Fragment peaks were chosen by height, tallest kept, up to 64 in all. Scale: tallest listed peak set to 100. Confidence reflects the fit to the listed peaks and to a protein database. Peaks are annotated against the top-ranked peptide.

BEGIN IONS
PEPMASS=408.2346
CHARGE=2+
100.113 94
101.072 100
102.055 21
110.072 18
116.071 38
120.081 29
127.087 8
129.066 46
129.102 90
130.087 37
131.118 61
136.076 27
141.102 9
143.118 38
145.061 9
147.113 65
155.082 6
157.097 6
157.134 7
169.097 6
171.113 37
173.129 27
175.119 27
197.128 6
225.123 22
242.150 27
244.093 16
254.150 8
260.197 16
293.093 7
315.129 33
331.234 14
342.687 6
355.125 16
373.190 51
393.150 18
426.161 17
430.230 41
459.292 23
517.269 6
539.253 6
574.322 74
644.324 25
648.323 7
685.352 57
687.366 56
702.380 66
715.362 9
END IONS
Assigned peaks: {"y1": 147.113, "y2": 260.197, "y3": 331.234, "y4": 459.292, "y5": 574.322, "y6": 702.380, "b2": 242.150, "y1-H2O": 129.102, "y1-NH3": 130.087, "y6-NH3": 685.352, "y6-H2O^2": 342.687, "b2-NH3": 225.123, "internal DQA": 315.129, "Q immonium": 101.072}
Possible sequences:
#1 LQDQALK 99%
Modified residues: none
Monoisotopic mass: 814.4549 Da
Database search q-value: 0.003
Source protein: Septin-4 (Septin4, P28661)
Taxon: Mus musculus

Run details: The specimen is from Mus musculus. The protein sample was treated with trypsin for digestion. Which instrument? Q Exactive.